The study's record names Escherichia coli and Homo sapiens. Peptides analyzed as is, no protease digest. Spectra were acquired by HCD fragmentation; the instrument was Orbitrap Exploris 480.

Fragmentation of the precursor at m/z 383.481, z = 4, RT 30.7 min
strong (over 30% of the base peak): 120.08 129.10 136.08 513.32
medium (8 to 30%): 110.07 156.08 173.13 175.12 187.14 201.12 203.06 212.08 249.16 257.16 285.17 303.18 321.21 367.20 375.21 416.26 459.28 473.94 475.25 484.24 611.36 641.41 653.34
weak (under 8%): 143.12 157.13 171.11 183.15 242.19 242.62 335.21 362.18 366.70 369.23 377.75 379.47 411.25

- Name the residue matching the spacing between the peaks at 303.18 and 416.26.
  The peaks are 113.08 apart, matching leucine or isoleucine (L/I) with residue mass 113.08.

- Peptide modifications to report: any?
  Nope.

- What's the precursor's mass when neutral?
  The value is 1529.895 Da, the product of (m/z − 1.00728) and 4.

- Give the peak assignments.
  * 175.12 = y1 +R
* 303.18 = y2 +Q
* 416.26 = y3 +I
* 513.32 = y4 +P
* 257.16 = y4++
* 641.41 = y5 +K
* 321.21 = y5++
* 377.75 = y6++ +L
* 459.28 = y7++ +Y
* 129.10 = b2++ +KK
* 285.17 = y2-H2O
* 369.23 = y6-NH3++
* 484.24 = b4-NH3
* 242.62 = b4-NH3++
* 242.19 = internal LK
* 136.08 = Y immonium

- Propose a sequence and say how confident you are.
  KKEDLYLKPIQR [secure, 99%]

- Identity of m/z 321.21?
  The peak at m/z 321.21 is assigned to y5++, which represents the last 5 residues (KPIQR), charge 2+.

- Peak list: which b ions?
  b2.